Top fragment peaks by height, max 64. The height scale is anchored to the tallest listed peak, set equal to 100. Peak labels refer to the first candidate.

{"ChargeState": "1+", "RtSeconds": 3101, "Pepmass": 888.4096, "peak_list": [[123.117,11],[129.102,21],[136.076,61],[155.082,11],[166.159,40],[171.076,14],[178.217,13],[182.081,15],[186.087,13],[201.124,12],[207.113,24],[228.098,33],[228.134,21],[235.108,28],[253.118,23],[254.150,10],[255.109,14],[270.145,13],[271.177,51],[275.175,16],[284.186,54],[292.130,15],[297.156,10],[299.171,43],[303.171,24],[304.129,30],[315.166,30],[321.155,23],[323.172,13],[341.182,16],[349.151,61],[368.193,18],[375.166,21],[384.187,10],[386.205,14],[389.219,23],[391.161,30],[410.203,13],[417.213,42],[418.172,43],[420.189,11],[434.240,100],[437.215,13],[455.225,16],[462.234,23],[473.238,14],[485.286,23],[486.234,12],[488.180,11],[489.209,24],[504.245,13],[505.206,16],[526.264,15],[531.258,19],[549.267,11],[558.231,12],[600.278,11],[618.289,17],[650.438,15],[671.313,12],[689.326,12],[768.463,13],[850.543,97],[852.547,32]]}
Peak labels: 182.08 is y1+; 253.12 is y2+; 235.11 is b2+; 292.13 is b3+; 349.15 is b4+; 462.23 is b5+; 549.27 is b6+; 531.26 is b6-H2O+; 618.29 is b7-H2O+; 689.33 is b8-H2O+; 207.11 is a2+; 321.16 is a4+; 434.24 is a5+; 186.09 is int. AGG; 228.13 is int. GGL; 299.17 is int. AGGL; 315.17 is int. GGLS; 136.08 is Imm-Y
Best hit: YAGGLSSAY - confident, 99%
Modified residues: none | Theoretical neutral mass: 887.4025 Da | Backbone bonds with an ion: 7 of 8 | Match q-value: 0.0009 | Species: Homo sapiens | Neutral mass: 887.402 Da

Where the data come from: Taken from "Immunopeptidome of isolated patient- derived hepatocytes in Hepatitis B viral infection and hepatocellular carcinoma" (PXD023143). Species: Homo sapiens. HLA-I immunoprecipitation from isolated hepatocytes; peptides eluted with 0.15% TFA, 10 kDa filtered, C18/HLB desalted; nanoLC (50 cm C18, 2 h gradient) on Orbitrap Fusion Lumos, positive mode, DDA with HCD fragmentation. Sample details: extract: HLA-I bound peptides (immunoprecipitation). The analysis was done without digesting the sample with a protease. MS2 spectra: HCD, acquired on Orbitrap Fusion Lumos.